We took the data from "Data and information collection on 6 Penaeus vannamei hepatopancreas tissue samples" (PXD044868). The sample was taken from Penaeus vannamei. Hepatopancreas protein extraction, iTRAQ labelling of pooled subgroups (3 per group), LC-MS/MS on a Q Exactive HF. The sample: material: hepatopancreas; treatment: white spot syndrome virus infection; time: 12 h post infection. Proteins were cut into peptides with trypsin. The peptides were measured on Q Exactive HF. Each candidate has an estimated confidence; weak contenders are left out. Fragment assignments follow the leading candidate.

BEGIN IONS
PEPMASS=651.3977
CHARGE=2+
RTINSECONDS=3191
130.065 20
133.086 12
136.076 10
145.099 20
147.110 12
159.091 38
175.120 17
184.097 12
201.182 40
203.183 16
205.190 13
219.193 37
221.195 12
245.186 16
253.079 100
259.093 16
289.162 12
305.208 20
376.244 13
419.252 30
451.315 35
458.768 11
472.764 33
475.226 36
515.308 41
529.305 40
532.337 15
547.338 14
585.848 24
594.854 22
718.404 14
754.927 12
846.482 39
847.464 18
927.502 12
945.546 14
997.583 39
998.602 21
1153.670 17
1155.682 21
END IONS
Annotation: 159.09 is imm. W, 245.19 is y2+, 305.21 is intact tag, 376.24 is b1+, 472.76 is b5++, 529.31 is b6++, 585.85 is b7++, 927.50 is b5-NH3+, 1153.67 is b7-NH3+
ID: (+304.21)-AERPWIIL - good
Modifications: an iTRAQ 8-plex tag on the N-terminus
Elemental formula: C55[13C]7H100N15[15N]O14
Mass error: -0.1 ppm
Explained intensity: 23%
Backbone bonds with an ion: 4 of 7
Neutral mass: 1300.781 Da
Termini: one end was not made by the enzyme
Residues the ladder does not order: E2-W5